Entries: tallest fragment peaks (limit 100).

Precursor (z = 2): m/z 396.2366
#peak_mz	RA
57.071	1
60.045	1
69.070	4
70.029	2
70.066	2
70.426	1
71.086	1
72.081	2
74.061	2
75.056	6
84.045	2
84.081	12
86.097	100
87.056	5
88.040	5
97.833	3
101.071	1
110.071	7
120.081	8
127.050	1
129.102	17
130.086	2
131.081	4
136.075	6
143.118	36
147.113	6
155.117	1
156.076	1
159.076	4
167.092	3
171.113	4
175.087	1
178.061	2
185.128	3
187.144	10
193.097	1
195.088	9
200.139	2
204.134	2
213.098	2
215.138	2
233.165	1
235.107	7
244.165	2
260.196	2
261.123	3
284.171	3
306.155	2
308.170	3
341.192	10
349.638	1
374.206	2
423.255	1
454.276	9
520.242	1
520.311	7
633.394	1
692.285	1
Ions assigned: 147.113 [y1 +K] | 260.196 [y2 +L] | 423.255 [y3 +Y] | 520.311 [y4 +P] | 633.394 [y5 +I] | 159.076 [b2 +SA] | 129.102 [y1-H2O] | 130.086 [y1-NH3] | 60.045 [a1] | 131.081 [a2] | 244.165 [a3] | 185.128 [int(AI)] | 261.123 [int(PY)] | 374.206 [int(IPY)] | 70.066 [imm. P] | 84.081 [imm. K-NH3] | 86.097 [imm. L/I] | 136.075 [imm. Y]
Top hit: SAIPYLK (prob. 0.98)
PTMs: none | Mass error: -0.3 ppm | Cleavages seen: 5 of 6

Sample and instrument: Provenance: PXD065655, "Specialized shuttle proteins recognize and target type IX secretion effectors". Biological source: Flavobacterium johnsoniae. Recorded for this sample: strain: CJ1827 (streptomycin-resistant derivative of ATCC 17061); material: cell lysate; medium: Casitone Yeast Extract (CYE); extract: anti-GFP co-immunoprecipitation after DSSO cross-linking. Enzyme used for proteolysis: trypsin. The peptides were measured on Q Exactive Plus. These are deconvoluted peaks, so an ion of higher charge, the precursor included, can appear at its 1+ m/z.